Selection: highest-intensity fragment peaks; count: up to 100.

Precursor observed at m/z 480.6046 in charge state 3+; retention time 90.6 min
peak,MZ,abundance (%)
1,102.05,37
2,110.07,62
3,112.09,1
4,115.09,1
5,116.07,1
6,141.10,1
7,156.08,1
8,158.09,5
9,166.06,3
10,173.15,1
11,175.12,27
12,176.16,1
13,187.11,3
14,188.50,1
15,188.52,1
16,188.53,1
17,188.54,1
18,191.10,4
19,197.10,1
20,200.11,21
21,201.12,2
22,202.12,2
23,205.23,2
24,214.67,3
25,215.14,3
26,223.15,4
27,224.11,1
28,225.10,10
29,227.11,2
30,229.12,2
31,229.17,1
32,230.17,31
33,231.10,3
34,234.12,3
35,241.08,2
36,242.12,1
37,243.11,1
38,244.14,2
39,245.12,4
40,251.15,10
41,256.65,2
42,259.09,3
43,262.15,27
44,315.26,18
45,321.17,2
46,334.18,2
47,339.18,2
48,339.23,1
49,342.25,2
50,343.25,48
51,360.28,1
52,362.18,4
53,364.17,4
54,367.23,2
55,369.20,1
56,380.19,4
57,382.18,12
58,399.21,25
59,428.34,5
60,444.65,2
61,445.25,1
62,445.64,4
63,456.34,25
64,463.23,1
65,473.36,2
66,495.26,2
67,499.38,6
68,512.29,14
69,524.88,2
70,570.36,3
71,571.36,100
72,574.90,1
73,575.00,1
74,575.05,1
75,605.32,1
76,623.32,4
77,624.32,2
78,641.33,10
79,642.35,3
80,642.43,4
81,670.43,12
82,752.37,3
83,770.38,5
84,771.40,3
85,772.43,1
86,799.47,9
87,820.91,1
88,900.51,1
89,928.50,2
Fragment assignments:
| m/z | ion |
|---|---|
| 175.12 | y1 +R |
| 262.15 | y2 +S |
| 399.21 | y3 +H |
| 200.11 | y3(2+) |
| 512.29 | y4 +L |
| 256.65 | y4(2+) |
| 641.33 | y5 +E |
| 321.17 | y5(2+) |
| 770.38 | y6 +E |
| 343.25 | b1 +[TMT6plex]-L |
| 456.34 | b2 +I |
| 571.36 | b3 +D |
| 670.43 | b4 +V |
| 799.47 | b5 +E |
| 158.09 | y1-NH3 |
| 244.14 | y2-H2O |
| 245.12 | y2-NH3 |
| 382.18 | y3-NH3 |
| 191.10 | y3-H2O(2+) |
| 623.32 | y5-H2O |
| 752.37 | y6-H2O |
| 315.26 | a1 |
| 428.34 | a2 |
| 197.10 | int HS-CO |
| 201.12 | int ID-CO |
| 223.15 | int LH-CO |
| 225.10 | int HS |
| 229.12 | int ID |
| 231.10 | int EE-CO |
| 241.08 | int EE-H2O |
| 251.15 | int LH |
| 259.09 | int EE |
| 362.18 | int ELH-H2O |
| 380.19 | int ELH |
| 102.05 | immonium E |
| 110.07 | immonium H |
| 112.09 | immonium R-NH3 |
| 230.17 | whole tag |
| 624.32 | y5-H2O iso1 |
Best candidate: [TMT6plex]-LIDVEELHSR
Posterior probability: 99%
Monoisotopic mass: 1438.7983 Da | Bond coverage: 9 of 9 | From protein: Dynein axonemal heavy chain 7 (DNAH7, A0A671W003) | Organism: Sparus aurata | Precursor neutral mass: 1438.792 Da | Residues the ladder does not order: none

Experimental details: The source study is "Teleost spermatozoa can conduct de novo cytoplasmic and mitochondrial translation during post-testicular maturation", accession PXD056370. Sampled organism(s): Sparus aurata. The proteins underwent trypsin digestion. Fragmentation type: HCD.